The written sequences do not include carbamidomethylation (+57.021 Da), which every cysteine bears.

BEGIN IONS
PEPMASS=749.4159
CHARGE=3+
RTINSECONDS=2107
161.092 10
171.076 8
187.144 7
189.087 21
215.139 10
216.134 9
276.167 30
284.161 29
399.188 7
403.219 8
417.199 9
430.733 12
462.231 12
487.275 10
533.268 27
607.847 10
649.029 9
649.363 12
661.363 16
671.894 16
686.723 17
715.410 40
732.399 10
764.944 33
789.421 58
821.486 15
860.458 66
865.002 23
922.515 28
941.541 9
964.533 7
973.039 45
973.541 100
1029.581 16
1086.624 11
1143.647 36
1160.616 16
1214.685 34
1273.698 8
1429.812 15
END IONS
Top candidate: STLTDSLVSKAGIIAGAKAGETR, 99%
Modifications: none | Formula: C95H168N28O34 | Mass error: -0.8 ppm | Explained intensity: 98% | Backbone bonds with an ion: 19 of 22 | From protein: Eukaryotic translation elongation factor 2 (eEF2, P13060) | Taxon: Drosophila melanogaster | Stretches of unproven order: S1-T2, G20-E21, T22-R23
Peaks accounted for: y2 at 276.167, y4 at 462.231, y5 at 533.268, y6 at 661.363, y7 at 732.399, y8 at 789.421, y9 at 860.458, y9++ at 430.733, y10 at 973.541, y10++ at 487.275, y11 at 1086.624, y12 at 1143.647, y13 at 1214.685, y13++ at 607.847, y14++ at 671.894, y15 at 1429.812, y15++ at 715.410, y16++ at 764.944, y17++ at 821.486, y18++ at 865.002, y19++ at 922.515, y20++ at 973.039, y20+++ at 649.029, y21++ at 1029.581, y21+++ at 686.723, b2 at 189.087, b4 at 403.219, b12 at 1160.616, b13 at 1273.698, y20-NH3++ at 964.533, b2-H2O at 171.076, b3-H2O at 284.161, a2 at 161.092, internal TL-CO at 187.144, internal TL at 215.139, internal SK at 216.134, internal LTDS at 417.199, y20+++ 13C at 649.363

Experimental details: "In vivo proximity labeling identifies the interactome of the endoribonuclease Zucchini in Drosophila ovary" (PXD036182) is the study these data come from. Sample: Drosophila melanogaster. Conditions of this sample: material: ovary; genotype: transgenic Zucchini-TurboID; treatment: bait: Zucchini-TurboID; extract: streptavidin-enriched biotinylated peptides. Proteolysis: trypsin. Which instrument and fragmentation? Orbitrap Eclipse and HCD.